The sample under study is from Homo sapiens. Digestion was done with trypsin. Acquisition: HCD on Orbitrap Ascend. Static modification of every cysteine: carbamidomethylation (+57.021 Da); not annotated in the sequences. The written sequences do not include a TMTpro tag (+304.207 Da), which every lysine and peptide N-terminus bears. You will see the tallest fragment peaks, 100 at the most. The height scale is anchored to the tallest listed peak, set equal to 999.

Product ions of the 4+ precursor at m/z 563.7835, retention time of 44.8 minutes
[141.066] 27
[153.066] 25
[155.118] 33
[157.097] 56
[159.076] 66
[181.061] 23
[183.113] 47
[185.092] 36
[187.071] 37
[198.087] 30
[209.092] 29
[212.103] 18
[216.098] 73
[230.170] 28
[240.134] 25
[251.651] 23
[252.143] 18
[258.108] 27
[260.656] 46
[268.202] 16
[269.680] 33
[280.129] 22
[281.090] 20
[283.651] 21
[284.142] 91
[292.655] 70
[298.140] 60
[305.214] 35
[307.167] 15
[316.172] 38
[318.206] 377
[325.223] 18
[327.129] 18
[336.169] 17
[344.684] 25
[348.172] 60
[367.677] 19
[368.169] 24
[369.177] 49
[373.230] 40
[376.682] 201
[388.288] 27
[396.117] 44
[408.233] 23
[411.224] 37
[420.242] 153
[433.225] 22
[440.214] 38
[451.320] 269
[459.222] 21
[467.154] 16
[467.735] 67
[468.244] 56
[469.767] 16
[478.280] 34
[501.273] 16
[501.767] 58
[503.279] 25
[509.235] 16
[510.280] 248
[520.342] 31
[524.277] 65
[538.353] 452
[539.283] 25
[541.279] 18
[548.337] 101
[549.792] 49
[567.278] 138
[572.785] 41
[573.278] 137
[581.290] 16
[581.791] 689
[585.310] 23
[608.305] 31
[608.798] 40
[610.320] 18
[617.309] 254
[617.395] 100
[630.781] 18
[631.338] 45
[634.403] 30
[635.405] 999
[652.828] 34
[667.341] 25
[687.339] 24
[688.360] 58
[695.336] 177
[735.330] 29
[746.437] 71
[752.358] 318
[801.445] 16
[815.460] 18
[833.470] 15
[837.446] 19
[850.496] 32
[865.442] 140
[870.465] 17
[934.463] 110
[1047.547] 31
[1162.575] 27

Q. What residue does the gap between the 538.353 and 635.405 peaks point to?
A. The gap equals 97.052 and corresponds to proline (P), which has a residue mass of 97.053.

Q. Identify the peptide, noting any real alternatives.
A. DM[Oxidation]QGLS[Phospho]LDAASQPSK
How sure: 99%
Other contenders: -

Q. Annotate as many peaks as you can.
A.
* 141.066 = internal AS-H2O
* 157.097 = internal PS-CO
* 159.076 = internal AS
* 185.092 = internal PS
* 187.071 = internal DA
* 198.087 = internal SQ-H2O
* 216.098 = internal SQ
* 258.108 = internal DAA
* 269.680 = y2²⁺
* 281.090 = internal LS[Phospho]
* 305.214 = whole tag
* 318.206 = y3²⁺
* 373.230 = y4-H2O²⁺
* 396.117 = internal S[Phospho]LD
* 420.242 = b1
* 451.320 = y1
* 467.154 = internal S[Phospho]LDA
* 503.279 = b2-CH4SO
* 520.342 = y2-H2O
* 538.353 = y2
* 567.278 = b2
* 617.395 = y3-H2O
* 631.338 = b3-CH4SO
* 635.405 = y3
* 667.341 = a3
* 688.360 = b4-CH4SO
* 695.336 = b3
* 735.330 = b4-NH3
* 746.437 = y4-NH3
* 752.358 = b4
* 801.445 = b5-CH4SO
* 833.470 = y5-NH3
* 837.446 = a5
* 850.496 = y5
* 865.442 = b5
* 934.463 = b6-H3PO4
* 1047.547 = b7-H3PO4
* 1162.575 = b8-H3PO4

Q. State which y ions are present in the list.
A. y1, y2, y3 and y5.

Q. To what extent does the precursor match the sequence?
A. Calculated m/z: 563.7836; error: -0.2 ppm.

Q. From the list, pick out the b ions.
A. b1, b2, b3, b4 and b5.